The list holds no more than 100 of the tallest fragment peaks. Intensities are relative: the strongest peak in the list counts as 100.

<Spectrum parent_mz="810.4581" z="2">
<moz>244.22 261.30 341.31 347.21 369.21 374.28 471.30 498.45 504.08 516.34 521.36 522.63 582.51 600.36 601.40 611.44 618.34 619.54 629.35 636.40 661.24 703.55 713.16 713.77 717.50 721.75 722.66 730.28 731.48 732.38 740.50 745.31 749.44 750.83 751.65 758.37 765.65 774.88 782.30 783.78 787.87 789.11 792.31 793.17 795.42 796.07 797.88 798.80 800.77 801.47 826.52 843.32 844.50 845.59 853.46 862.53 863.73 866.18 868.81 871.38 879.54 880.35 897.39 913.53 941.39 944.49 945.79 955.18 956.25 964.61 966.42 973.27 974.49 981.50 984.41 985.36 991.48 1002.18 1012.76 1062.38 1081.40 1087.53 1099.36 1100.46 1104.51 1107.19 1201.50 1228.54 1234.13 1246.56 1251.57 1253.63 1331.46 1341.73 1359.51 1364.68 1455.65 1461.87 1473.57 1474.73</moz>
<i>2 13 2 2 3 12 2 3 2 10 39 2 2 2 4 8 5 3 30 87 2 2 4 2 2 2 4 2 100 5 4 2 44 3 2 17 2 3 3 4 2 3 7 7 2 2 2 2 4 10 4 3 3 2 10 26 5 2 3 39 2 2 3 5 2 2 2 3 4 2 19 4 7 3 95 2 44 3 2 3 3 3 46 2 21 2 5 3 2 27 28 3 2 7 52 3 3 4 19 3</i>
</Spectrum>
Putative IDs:
- ASPIFIELIDFINK (99%)
Modified residues: none | Monoisotopic mass: 1618.8970 Da | Error: +2.8 ppm | Cleavages seen: 12 of 13
What each peak is:
- y2, 261.30
- a4, 341.31
- b4, 369.21
- y3, 374.28
- b5, 516.34
- y4, 521.36
- a6, 601.40
- b6-H2O, 611.44
- y5-H2O, 618.34
- b6, 629.35
- y5, 636.40
- y12 2+, 731.48
- y6, 749.44
- b7, 758.37
- precursor-H2O 2+, 801.47
- y7-H2O, 844.50
- y7-H2O isotope, 845.59
- b8-H2O, 853.46
- y7, 862.53
- y7 isotope, 863.73
- b8, 871.38
- b9-H2O, 966.42
- y8-NH3, 974.49
- b9, 984.41
- b9 isotope, 985.36
- y8, 991.48
- b10-H2O, 1081.40
- y9-NH3, 1087.53
- b10, 1099.36
- b10 isotope, 1100.46
- y9, 1104.51
- b11-H2O, 1228.54
- b11, 1246.56
- y10, 1251.57
- b12-H2O, 1341.73
- b12, 1359.51
- y11, 1364.68
- b13-H2O, 1455.65
- y12, 1461.87
- b13, 1473.57
- b13 isotope, 1474.73

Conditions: The study's record names Bathymodiolus thermophilus and Bathymodiolus azoricus. Conditions of this sample: material: gill tissue. Proteins were proteolysed with trypsin. Fragments were measured at unit resolution, so match them within 0.5 m/z.